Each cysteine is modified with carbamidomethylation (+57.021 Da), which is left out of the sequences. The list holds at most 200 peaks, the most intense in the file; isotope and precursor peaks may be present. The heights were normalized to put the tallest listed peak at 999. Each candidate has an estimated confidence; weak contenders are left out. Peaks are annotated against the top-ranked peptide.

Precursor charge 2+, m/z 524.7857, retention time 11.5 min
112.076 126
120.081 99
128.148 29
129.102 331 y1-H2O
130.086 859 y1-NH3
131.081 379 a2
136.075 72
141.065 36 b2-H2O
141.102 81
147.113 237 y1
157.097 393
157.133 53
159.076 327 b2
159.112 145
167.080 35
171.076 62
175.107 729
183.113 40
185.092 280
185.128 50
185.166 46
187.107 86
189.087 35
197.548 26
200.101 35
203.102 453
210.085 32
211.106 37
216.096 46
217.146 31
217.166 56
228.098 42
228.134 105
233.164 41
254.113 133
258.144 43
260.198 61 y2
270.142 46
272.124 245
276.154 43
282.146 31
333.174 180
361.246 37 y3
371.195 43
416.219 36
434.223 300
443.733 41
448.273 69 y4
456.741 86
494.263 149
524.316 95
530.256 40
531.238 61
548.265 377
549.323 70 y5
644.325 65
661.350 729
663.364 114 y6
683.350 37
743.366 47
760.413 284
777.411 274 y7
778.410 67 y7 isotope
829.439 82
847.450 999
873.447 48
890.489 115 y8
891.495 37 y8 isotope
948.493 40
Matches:
#1 SALNNTSTLK, probability 99%
Mods: none | Molecular formula: C43H77N13O17 | Monoisotopic mass: 1047.5560 Da | Error: +0.8 ppm | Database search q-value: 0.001 | Organism: Anncaliia algerae | Observed mass: 1047.557 Da

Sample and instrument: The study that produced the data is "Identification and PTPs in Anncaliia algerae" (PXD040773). Taxonomy: Anncaliia algerae. Spores germinated 2 h at 20 °C; polar tubes sonicated and purified by centrifugation; proteins extracted (total SDS/DTT, SDS, or sequential SDS then DTT), trypsin digested; nano-LC C18, Q Exactive HF-X, data-dependent acquisition, Mascot search. The sample: material: purified polar tubes from germinated spores; extract: 2.5% SDS extract. The proteins had been digested by trypsin. Fragmentation mode: HCD.